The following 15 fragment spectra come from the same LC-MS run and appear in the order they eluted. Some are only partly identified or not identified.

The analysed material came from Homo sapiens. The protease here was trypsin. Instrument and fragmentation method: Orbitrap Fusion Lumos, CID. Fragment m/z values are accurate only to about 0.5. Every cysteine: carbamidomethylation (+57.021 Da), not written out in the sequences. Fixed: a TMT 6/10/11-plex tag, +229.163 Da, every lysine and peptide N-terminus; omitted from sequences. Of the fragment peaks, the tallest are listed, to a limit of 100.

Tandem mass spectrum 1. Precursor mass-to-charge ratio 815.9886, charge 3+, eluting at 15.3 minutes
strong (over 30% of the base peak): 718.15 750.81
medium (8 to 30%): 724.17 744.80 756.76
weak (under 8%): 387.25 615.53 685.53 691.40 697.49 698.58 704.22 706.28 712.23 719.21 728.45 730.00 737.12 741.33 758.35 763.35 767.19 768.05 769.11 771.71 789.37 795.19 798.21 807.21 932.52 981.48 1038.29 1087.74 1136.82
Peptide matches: {"AS(+79.97)VRGSS(+79.97)EEDEDART(+79.97)PDR": "less likely, 30%", "ASVRGS(+79.97)S(+79.97)EEDEDART(+79.97)PDR": "less likely, 30%", "AS(+79.97)VRGS(+79.97)SEEDEDART(+79.97)PDR": "less likely, 10%"}
Same sequence; the site is what is uncertain.
Matched peaks for the leading candidate:
y5 724.17
y6 795.19
b15-H3PO4++ 981.48
b17-H3PO4++ 1087.74

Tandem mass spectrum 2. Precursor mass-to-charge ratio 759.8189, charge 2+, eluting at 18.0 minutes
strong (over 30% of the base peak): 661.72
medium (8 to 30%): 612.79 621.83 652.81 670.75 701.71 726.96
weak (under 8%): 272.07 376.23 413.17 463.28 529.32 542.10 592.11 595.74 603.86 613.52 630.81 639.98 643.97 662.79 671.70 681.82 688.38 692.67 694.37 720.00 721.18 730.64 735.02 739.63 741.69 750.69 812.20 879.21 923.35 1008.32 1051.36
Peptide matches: none found

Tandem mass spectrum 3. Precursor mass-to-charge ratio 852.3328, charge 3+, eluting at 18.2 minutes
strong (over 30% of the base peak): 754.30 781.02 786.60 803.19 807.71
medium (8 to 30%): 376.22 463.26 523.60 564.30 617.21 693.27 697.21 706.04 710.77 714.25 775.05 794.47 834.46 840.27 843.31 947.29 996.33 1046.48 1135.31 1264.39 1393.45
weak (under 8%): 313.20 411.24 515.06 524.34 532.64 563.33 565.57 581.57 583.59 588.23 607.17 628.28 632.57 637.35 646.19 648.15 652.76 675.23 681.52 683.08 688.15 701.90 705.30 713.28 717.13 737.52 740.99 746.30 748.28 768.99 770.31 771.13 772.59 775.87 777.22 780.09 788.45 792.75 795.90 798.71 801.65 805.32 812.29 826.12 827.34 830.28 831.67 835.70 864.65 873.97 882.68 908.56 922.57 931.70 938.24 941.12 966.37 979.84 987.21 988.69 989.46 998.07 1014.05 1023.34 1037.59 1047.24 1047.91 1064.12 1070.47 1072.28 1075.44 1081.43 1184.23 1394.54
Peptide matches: {"DGQT(+79.97)DS(+79.97)AAEESS(+79.97)SQETSK": "more likely than not, 75%", "DGQT(+79.97)DS(+79.97)AAEES(+79.97)SSQETSK": "less likely, 15%", "DGQT(+79.97)DS(+79.97)AAEESSS(+79.97)QETSK": "less likely, 10%"}
Same sequence; the site is what is uncertain.
Matched peaks for the leading candidate:
y1 376.22
y2 463.26
y3 564.30
y9++ 646.19
y4 or b4-H2O 693.27
b10++ 697.21
y10++ 710.77
y11++ 746.30
b12-H3PO4++ 775.05
y14-H3PO4++ 873.97
y6 908.56
b15-H3PO4++ 947.29
b7-H3PO4 966.37
b15++ 996.33
y7 1075.44
b8 1135.31
b9 1264.39
b10 1393.45
b10 M+1 1394.54

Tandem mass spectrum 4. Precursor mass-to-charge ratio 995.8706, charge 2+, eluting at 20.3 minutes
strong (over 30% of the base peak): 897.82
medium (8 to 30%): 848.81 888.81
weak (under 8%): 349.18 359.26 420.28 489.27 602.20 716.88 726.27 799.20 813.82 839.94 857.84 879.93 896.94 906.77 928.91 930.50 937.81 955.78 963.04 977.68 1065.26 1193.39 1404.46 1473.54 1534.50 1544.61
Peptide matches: {"EGPS(+79.97)GSGDS(+79.97)QLS(+79.97)ASSR": "about even, 45%", "EGPSGS(+79.97)GDS(+79.97)QLS(+79.97)ASSR": "about even, 40%", "EGPS(+79.97)GS(+79.97)GDSQLS(+79.97)ASSR": "less likely, 5%"}
Same sequence; the site is what is uncertain.
Matched peaks for the leading candidate:
y3 349.18
y4 420.28
y5-H3PO4 489.27
y6-H3PO4 602.20
b6-H3PO4 726.27
b9-H3PO4 1065.26
b10-H3PO4 1193.39
b11 1404.46
b12-H3PO4 1473.54
y15-H3PO4 1534.50
b13-H3PO4 1544.61

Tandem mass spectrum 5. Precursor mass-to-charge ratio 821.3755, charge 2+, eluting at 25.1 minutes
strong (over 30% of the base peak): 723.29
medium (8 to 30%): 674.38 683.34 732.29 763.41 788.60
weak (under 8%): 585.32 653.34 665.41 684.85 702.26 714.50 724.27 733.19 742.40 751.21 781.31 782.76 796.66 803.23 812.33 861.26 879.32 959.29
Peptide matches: {"S(+79.97)RSRT(+79.97)PLIS(+79.97)R": "less likely, 25%", "SRS(+79.97)RT(+79.97)PLIS(+79.97)R": "less likely, 25%", "S(+79.97)RS(+79.97)RT(+79.97)PLISR": "less likely, 25%", "S(+79.97)RS(+79.97)RTPLIS(+79.97)R": "less likely, 10%"}
Same sequence; the site is what is uncertain.
Matched peaks for the leading candidate:
y5 665.41
p-H2O++ 812.33
b5-H2O 959.29

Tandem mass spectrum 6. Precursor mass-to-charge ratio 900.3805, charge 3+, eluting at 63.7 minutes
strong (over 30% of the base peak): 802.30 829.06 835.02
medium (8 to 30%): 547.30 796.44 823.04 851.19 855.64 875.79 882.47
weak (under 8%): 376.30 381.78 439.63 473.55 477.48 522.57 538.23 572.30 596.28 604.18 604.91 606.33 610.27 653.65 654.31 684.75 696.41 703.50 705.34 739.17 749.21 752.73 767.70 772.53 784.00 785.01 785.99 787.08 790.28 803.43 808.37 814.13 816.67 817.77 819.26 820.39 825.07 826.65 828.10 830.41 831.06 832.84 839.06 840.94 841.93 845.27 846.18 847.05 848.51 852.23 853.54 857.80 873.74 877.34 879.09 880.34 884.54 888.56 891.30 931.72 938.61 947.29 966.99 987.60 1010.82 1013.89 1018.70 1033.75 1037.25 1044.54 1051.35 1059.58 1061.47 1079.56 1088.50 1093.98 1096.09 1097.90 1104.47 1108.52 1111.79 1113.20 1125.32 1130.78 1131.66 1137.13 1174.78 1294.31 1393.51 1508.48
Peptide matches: {"SS(+79.97)GS(+79.97)ETEQVVDFS(+79.97)DRETK": "about even, 55%", "S(+79.97)SGS(+79.97)ETEQVVDFS(+79.97)DRETK": "less likely, 20%", "S(+79.97)S(+79.97)GSETEQVVDFS(+79.97)DRETK": "less likely, 20%"}
Same sequence; the site is what is uncertain.
Matched peaks for the leading candidate:
y1 376.30
y4++ 381.78
y7-H3PO4++ 547.30
y8-H3PO4++ 604.91
y9++ 703.50
y16-H3PO4++ 1059.58
b10 1393.51
b11 1508.48

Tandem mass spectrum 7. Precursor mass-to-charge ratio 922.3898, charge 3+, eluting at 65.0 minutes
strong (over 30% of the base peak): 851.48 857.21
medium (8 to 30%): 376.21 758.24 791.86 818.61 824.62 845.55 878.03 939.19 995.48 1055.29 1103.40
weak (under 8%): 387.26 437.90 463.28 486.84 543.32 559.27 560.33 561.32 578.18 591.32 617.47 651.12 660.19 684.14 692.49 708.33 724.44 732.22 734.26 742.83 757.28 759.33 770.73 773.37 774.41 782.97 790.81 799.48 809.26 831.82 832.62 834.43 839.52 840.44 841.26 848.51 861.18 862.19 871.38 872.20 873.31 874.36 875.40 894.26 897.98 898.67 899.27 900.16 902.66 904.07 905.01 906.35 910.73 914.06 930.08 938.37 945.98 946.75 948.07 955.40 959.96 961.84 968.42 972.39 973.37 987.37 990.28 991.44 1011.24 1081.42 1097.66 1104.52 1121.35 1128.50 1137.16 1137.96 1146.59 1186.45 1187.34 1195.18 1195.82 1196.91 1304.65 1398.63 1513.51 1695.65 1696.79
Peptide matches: {"NSADDEELT(+79.97)NDS(+79.97)LTLS(+79.97)QSK": "highly likely, 90%"}
Mods: phosphorylation on T9, phosphorylation on S12 and phosphorylation on S16
Chemical formula: C98[13C]8H178N25[15N]2O52P3
Calculated monoisotopic mass: 2764.1536 Da
Matched peaks:
y1 376.21
y5-H3PO4++ 387.26
y2 463.28
y3 591.32
b11-H3PO4++ 708.33
b5 732.22
b11++ 757.28
y4 758.24
y4 M+1 759.33
y5-H3PO4 773.37
b12-H3PO4++ 791.86
y5 871.38
y5 M+1 872.20
b14-H2O++ or b14-NH3++ 939.19
y14-H3PO4++ 968.42
y6 972.39
b7 990.28
b7 M+1 991.44
b15-H2O++ 995.48
b8 1103.40
b8 M+1 1104.52
b11 1513.51
b13-H3PO4 1695.65
b13-H3PO4 M+1 1696.79

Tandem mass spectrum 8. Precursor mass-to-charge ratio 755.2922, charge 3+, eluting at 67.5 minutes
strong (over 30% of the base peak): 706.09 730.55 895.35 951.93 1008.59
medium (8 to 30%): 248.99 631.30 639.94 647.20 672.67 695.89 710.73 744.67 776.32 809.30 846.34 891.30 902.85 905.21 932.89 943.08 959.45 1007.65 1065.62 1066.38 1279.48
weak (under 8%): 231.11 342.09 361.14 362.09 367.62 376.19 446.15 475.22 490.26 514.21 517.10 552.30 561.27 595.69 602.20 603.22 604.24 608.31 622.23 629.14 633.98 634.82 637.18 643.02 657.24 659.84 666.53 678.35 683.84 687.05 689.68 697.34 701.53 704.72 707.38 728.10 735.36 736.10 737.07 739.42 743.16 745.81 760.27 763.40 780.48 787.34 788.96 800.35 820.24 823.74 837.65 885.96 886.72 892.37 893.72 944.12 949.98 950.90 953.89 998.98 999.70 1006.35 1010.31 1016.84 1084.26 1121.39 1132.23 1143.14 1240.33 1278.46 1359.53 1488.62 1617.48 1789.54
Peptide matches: {"MESEGGADDS(+79.97)AEEGDLLDD": "highly likely, 90%"}
Mods: phosphorylation on S10
Chemical formula: C83[13C]4H136N20[15N]O45PS
Calculated monoisotopic mass: 2262.8562 Da
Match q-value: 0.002
Cleavage: one end was not made by the enzyme
Matched peaks:
y2 248.99
b1 361.14
y3 362.09
y4 475.22
b2 490.26
b9++ 561.27
b10-H3PO4++ 595.69
b11-H3PO4++ 631.30
y6 647.20
b12-H3PO4++ 695.89
b4 706.09
b12++ 744.67
b13-H3PO4++ 760.27
b5 763.40
y7 776.32
b14-H3PO4++ 788.96
b13++ 809.30
b6 820.24
b15-H3PO4++ 846.34
b7 891.30
b7 M+1 892.37
b15++ 895.35
b16-H3PO4++ 902.85
y8 905.21
b16-H2O++ 943.08
b16++ 951.93
b17-H3PO4++ 959.45
b8 1006.35
b17++ 1008.59
b18-H3PO4++ 1016.84
b18++ 1066.38
b9 1121.39
b11 1359.53
b12 1488.62
b13 1617.48
b15 1789.54

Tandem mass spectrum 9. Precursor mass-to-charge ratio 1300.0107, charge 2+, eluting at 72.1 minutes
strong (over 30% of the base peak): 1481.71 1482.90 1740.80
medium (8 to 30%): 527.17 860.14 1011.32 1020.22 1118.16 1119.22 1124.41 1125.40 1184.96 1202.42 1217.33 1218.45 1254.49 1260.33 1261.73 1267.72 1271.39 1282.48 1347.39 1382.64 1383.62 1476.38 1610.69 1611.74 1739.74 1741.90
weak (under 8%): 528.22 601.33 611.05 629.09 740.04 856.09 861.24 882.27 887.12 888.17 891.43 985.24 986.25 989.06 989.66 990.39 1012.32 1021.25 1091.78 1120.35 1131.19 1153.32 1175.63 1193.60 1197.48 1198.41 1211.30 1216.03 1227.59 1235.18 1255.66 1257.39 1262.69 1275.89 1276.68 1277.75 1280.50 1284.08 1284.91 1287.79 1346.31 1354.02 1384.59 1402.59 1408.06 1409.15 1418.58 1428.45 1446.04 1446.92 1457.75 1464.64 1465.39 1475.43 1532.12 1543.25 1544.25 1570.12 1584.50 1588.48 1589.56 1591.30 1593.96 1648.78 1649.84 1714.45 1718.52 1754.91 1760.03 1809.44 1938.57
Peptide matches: {"APEPEEEIEEVEES(+79.97)EDEGED": "highly likely, 90%"}
Mods: phosphorylation on S14
Chemical formula: C100[13C]4H157N21[15N]O53P
Calculated monoisotopic mass: 2598.0108 Da
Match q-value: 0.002
Cleavage: one end was not made by the enzyme
Matched peaks:
b3 527.17
b3 M+1 528.22
y7 860.14
y7 M+1 861.24
b6 882.27
y8 989.06
b7 1011.32
b7 M+1 1012.32
y9-H3PO4 1020.22
y9-H3PO4 M+1 1021.25
y9 1118.16
b8 1124.41
y10 1217.33
y10 M+1 1218.45
y11 1346.31
b10 1382.64
y12 1475.43
b11 1481.71
y13 1588.48
y13 M+1 1589.56
b12 1610.69
b13 1739.74

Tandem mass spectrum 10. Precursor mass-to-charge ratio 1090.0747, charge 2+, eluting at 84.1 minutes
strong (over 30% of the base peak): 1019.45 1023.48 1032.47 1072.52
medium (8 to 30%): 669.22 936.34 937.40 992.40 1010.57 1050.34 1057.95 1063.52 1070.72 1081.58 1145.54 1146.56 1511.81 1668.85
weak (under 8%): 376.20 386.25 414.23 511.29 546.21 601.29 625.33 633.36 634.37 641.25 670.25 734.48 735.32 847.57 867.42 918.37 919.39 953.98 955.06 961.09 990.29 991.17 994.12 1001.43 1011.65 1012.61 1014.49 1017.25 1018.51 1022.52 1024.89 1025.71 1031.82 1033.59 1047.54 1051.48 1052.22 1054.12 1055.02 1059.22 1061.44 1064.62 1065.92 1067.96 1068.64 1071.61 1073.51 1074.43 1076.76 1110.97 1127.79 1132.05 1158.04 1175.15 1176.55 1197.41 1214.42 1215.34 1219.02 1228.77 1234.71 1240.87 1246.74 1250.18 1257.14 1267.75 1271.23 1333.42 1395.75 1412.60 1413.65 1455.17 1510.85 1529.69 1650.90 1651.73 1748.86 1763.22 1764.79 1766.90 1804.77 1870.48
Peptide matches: {"PSPGTPTS(+79.97)PSNLTSGLK": "highly likely, 95%"}
Mods: phosphorylation on S8
Chemical formula: C86[13C]8H158N21[15N]2O33P
Calculated monoisotopic mass: 2178.1339 Da
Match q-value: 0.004
Matched peaks:
y1 376.20
a2 386.25
b2 414.23
b3 511.29
y4 633.36
a5 641.25
b5 669.22
b5 M+1 670.25
y5 734.48
y6 847.57
b7 867.42
b8-H3PO4 936.34
y9 1145.54
b11-H3PO4 1234.71
y11 1413.65
y12 1510.85
b13-NH3 1529.69
y14 1668.85
y15-NH3 1748.86

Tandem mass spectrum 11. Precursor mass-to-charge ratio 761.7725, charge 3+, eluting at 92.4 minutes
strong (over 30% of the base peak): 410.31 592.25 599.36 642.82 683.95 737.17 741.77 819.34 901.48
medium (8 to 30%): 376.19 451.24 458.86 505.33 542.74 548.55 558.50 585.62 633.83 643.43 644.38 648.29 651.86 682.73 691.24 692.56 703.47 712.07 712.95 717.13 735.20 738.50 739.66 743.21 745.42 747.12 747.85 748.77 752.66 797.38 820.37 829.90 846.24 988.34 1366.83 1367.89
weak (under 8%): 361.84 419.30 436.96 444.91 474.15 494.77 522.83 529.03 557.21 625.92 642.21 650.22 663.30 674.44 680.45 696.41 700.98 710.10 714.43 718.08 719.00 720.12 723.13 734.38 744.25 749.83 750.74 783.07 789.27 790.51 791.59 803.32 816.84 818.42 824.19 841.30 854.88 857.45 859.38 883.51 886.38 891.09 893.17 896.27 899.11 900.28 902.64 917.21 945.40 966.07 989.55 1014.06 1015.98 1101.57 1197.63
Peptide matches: {"KYS(+79.97)PPAISPLVSEK": "almost certain, 99%"}
Mods: phosphorylation on S3
Chemical formula: C94[13C]12H175N19[15N]3O30P
Calculated monoisotopic mass: 2282.2896 Da
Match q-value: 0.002
Cleavage: one end was not made by the enzyme
Matched peaks:
y1 376.19
b3-H3PO4++ 410.31
y6++ 451.24
b4-H3PO4++ 458.86
y7++ 494.77
y2 505.33
y3 592.25
b7-H3PO4++ 599.36
b8-H3PO4++ 642.82
b7++ 648.29
y11++ 683.95
y4 691.24
b10-H3PO4++ 747.85
b11-H3PO4++ or b10++ 797.38
b3-H3PO4 819.34
b3-H3PO4 M+1 820.37
b11++ 846.24
y6-H2O 883.51
y6 901.48
y6 M+1 902.64
y7 988.34
y8 1101.57
b7-H3PO4 1197.63
y11 1366.83
y11 M+1 1367.89

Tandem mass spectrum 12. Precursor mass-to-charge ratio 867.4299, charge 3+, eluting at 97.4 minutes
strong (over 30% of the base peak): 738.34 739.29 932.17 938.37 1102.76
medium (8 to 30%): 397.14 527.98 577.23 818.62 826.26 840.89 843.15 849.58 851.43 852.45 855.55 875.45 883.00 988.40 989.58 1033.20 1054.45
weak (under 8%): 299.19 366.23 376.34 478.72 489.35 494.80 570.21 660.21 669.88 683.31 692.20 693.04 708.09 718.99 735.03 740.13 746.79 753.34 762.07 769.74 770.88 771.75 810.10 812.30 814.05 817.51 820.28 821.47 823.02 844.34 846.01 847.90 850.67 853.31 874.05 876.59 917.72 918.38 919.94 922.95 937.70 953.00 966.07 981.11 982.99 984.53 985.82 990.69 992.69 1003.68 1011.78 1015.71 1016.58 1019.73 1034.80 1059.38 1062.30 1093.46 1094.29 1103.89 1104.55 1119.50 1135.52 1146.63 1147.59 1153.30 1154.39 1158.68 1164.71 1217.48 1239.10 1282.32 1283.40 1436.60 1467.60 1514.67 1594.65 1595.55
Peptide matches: {"SPT(+79.97)MEQAVQ(+0.98)TASAHLPAPAAVGR": "highly likely, 90%"}
Mods: phosphorylation on T3 and deamidation on Q9
Chemical formula: C105[13C]4H180N30[15N]O38PS
Calculated monoisotopic mass: 2599.2668 Da
Matched peaks:
b2-NH3 397.14
y6 570.21
b3-H2O or b8++ 577.23
y8 738.34
y8 M+1 739.29
b14-H3PO4++ 826.26
y9 851.43
y9 M+1 852.45
b5 855.55
b14++ 875.45
b15-H3PO4++ 883.00
b15++ 932.17
y19++ 938.37
y10 988.40
y10 M+1 989.58
y20++ 1003.68
b7 1054.45
y12 1146.63
b8 1153.30
b8 M+1 1154.39
b22-H3PO4++ 1164.71
y13 1217.48
b13-H3PO4 1514.67

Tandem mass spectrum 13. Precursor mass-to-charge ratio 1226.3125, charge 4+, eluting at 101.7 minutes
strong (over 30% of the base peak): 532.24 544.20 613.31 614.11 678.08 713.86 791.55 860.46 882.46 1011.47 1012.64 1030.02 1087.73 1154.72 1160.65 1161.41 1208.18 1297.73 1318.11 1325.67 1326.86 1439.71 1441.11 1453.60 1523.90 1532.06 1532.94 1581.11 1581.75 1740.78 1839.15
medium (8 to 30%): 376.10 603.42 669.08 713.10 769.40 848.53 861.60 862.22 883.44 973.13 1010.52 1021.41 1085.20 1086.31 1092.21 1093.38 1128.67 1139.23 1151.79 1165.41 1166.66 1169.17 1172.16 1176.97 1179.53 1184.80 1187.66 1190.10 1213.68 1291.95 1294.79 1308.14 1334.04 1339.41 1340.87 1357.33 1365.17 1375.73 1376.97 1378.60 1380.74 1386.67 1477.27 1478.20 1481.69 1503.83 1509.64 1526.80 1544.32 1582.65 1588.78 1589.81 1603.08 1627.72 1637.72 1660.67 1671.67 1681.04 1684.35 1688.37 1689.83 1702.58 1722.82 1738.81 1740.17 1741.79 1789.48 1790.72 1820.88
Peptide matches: {"LSNPQIEWQNSTIDS(+79.97)EDGEQFDNM(+15.99)TDGVAEPMHGSLAGVK selected as M+1": "highly likely, 85%", "LSNPQIEWQNST(+79.97)IDSEDGEQFDNM(+15.99)TDGVAEPMHGSLAGVK selected as M+1": "less likely, 5%", "LSNPQIEWQNS(+79.97)TIDSEDGEQFDNM(+15.99)TDGVAEPMHGSLAGVK selected as M+1": "less likely, 5%"}
Same sequence; the site is what is uncertain.
Mods: phosphorylation on S15 and oxidation on M24
Chemical formula: C199[13C]8H321N52[15N]2O77PS2
Calculated monoisotopic mass: 4900.2251 Da
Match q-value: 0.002
Matched peaks for the leading candidate:
y1 376.10
y3 532.24
b3 544.20
y4 603.42
y10++ or a4 613.31
y11++ 678.08
b5 769.40
y14++ 791.55
y7 860.46
y7 M+1 861.60
b6 882.46
b6 M+1 883.44
y17++ 973.13
b7 1011.47
b7 M+1 1012.64
y18++ 1030.02
y19++ 1087.73
y9 1128.67
y30+++ 1154.72
y20++ 1161.41
b8-H2O 1179.53
y33+++ 1297.73
y23++ 1318.11
b9 1325.67
b9 M+1 1326.86
y24++ 1375.73
b10 1439.71
y37+++ 1453.60
b24-H3PO4++ 1503.83
b11-NH3 1509.64
y26++ 1523.90
b11 1526.80
y27-H3PO4++ 1532.06
y27++ 1581.11
y14 1581.75
y14 M+1 1582.65
y28-H3PO4++ 1588.78
b25++ 1603.08
b12 1627.72
y28++ 1637.72
b26++ 1660.67
y29++ 1688.37
b28-H3PO4++ 1689.83
b13-H2O or y30-H2O++ 1722.82
b28++ 1738.81
b13 1740.78
b13 M+1 1741.79
b30++ 1839.15

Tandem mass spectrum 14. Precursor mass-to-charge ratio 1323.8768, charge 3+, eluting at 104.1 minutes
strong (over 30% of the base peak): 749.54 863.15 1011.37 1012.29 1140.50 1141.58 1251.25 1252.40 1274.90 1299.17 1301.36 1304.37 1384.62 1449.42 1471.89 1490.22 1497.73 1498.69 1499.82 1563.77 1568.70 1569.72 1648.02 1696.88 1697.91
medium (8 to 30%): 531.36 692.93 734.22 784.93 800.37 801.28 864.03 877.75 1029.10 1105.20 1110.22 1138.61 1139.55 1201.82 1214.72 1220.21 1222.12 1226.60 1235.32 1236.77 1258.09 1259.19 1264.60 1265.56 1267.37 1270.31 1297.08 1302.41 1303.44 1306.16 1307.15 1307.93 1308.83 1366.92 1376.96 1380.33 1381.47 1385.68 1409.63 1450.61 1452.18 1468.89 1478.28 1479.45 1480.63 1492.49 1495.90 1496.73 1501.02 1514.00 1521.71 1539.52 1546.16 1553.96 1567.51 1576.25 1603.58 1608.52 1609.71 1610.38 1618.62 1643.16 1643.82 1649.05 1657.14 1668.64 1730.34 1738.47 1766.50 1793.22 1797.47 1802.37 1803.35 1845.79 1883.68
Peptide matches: {"TAESS(+79.97)LLEDEIAQGEELDS(+79.97)LDGGDEIENNENDE selected as M+1": "about even, 40%", "TAES(+79.97)SLLEDEIAQGEELDS(+79.97)LDGGDEIENNENDE selected as M+1": "about even, 40%"}
Same sequence; the site is what is uncertain.
Matched peaks for the leading candidate:
b3 531.36
y6 734.22
b6-H3PO4 800.37
y7 863.15
y7 M+1 864.03
b7 1011.37
b7 M+1 1012.29
y9 1105.20
b8 1140.50
b8 M+1 1141.58
b10 1384.62
b10 M+1 1385.68
y13 1449.42
y13 M+1 1450.61
b11 1497.73
b11 M+1 1498.69
b26++ 1553.96
b12 1568.70
b12 M+1 1569.72
b13 1696.88
b13 M+1 1697.91

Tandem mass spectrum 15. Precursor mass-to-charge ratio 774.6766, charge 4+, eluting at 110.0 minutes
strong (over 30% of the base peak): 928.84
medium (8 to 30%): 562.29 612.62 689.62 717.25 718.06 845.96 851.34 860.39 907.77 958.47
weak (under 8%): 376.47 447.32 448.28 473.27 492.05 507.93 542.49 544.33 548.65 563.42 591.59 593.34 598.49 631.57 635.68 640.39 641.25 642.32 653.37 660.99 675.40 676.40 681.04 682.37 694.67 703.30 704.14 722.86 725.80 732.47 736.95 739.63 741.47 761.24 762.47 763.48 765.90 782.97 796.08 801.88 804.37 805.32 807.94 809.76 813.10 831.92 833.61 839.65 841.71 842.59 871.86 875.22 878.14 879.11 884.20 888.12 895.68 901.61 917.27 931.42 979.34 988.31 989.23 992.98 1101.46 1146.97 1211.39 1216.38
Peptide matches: {"ILHPEYLQPLPSTPVS(+79.97)PIELDAK": "highly likely, 95%"}
Mods: phosphorylation on S16
Chemical formula: C135[13C]8H230N29[15N]2O42P
Calculated monoisotopic mass: 3094.6761 Da
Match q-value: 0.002
Cleavage: one end was not made by the enzyme
Matched peaks:
y2 447.32
y2 M+1 448.28
y7++ 507.93
y3 562.29
y3 M+1 563.42
b8++ 612.62
y10-H3PO4++ 640.39
y4 675.40
y4 M+1 676.40
y10++ 689.62
b10++ 717.25
b11++ 765.90
y13-H3PO4++ 782.97
y5 804.37
y5 M+1 805.32
y13++ 831.92
b13++ 860.39
y15-H3PO4++ 888.12
y15-NH3++ 928.84
b15++ 958.47